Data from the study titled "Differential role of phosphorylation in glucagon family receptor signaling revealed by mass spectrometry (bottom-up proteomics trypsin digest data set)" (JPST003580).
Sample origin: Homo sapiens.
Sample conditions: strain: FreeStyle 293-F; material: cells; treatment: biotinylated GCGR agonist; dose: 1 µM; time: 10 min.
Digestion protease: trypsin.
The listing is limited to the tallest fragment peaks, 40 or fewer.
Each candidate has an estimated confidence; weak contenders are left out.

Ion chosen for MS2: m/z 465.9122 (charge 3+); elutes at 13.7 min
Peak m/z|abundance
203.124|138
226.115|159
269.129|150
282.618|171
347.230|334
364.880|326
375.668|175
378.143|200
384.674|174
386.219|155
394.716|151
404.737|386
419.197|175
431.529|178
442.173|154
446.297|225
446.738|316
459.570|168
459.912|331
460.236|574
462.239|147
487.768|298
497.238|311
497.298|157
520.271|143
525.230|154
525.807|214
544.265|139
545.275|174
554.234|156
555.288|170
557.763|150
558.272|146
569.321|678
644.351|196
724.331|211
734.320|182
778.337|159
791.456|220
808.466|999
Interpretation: EESGK[Carbamidomethyl]PGAHVTVK (80%); else [Carbamidomethyl]-EESGKPGAHVTVK (5%)
Observed mass: 1394.715 Da
Peak assignments for the leading candidate:
- 347.230: y3
- 446.297: y4
- 808.466: y8
- 404.737: y8++
- 497.298: y9++
- 525.807: y10++
- 569.321: y11++
- 724.331: b7-H2O
- 459.912: precursor-H2O+++
- 460.236: precursor-NH3+++